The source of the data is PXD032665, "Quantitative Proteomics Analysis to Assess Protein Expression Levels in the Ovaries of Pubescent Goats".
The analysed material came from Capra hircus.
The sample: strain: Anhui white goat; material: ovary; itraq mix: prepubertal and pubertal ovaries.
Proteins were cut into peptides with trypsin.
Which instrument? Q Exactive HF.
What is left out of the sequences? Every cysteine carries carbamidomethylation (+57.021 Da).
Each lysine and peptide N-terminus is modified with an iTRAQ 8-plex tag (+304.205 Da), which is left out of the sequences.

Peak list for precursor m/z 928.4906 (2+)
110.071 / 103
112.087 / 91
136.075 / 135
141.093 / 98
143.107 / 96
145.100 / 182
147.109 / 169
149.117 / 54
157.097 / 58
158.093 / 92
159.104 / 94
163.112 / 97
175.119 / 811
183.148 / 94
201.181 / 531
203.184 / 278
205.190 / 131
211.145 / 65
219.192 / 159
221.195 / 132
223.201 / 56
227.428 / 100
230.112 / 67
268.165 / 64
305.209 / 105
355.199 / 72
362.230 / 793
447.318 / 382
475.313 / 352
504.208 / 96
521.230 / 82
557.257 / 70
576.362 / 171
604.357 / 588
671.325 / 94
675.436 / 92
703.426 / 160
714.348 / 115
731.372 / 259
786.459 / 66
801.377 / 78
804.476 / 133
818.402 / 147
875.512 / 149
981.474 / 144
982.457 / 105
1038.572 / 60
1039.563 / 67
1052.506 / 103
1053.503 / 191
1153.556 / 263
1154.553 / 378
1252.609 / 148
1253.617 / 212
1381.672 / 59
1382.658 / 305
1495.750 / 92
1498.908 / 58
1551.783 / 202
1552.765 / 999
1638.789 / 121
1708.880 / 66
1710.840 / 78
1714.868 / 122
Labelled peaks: y1 175.12; y5 521.23; y7 731.37; y8 818.40; y9 981.47; y10 1052.51; y11 1153.56; y12 1252.61; y13 1381.67; b1 362.23; b2 475.31; b3 604.36; b4 703.43; b5 804.48; b6 875.51; b7 1038.57; y1-NH3 158.09; y5-NH3 504.21; y7-NH3 714.35; y8-NH3 801.38; b5-H2O 786.46; a2 447.32; a3 576.36; a4 675.44; internal PL-CO 183.15; internal PL 211.15; internal PLG 268.17; internal SPLG 355.20; internal PLGSSD 557.26; R-NH3 immonium 112.09; Y immonium 136.08; y12 iso1 1253.62
Call: GLEVTAYSPLGSSDR (confident, 99%)
Molecular formula: C73[13C]7H130N21[15N]O28 | Explained intensity: 53% | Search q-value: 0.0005 | Measured neutral mass: 1854.967 Da